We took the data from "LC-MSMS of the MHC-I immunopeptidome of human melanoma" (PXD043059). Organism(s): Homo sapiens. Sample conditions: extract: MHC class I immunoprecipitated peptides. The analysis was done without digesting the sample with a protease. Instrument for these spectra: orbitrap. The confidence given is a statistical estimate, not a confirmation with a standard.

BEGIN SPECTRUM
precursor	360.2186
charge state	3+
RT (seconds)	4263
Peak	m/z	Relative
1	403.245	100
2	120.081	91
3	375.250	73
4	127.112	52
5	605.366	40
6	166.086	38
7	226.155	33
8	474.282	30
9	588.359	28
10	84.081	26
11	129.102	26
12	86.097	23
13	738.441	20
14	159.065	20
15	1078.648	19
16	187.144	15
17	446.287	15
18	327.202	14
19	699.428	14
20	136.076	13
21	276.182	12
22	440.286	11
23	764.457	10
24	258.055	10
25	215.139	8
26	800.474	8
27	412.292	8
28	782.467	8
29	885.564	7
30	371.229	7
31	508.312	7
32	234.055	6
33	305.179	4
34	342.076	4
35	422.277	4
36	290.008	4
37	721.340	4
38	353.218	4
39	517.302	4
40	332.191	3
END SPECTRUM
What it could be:
1) RFVAPKTLF (prob. 99%)
Modifications: none
Chemical formula: C53H83N13O11
Calculated monoisotopic mass: 1077.6335 Da
Error: +0.4 ppm
Intensity explained: 69%
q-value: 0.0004
Measured neutral mass: 1077.634 Da
Assigned peaks: [(84.081, "imm. K-NH3"), (86.097, "imm. L/I"), (120.081, "imm. F"), (166.086, "y1"), (187.144, "int. TL-CO"), (215.139, "int. TL"), (226.155, "int. PK"), (276.182, "a2"), (327.202, "int. PKT"), (375.250, "a3"), (403.245, "b3"), (440.286, "int. PKTL"), (446.287, "a4"), (474.282, "b4"), (508.312, "y4"), (605.366, "y5"), (699.428, "b6"), (782.467, "b7-H2O"), (800.474, "b7")]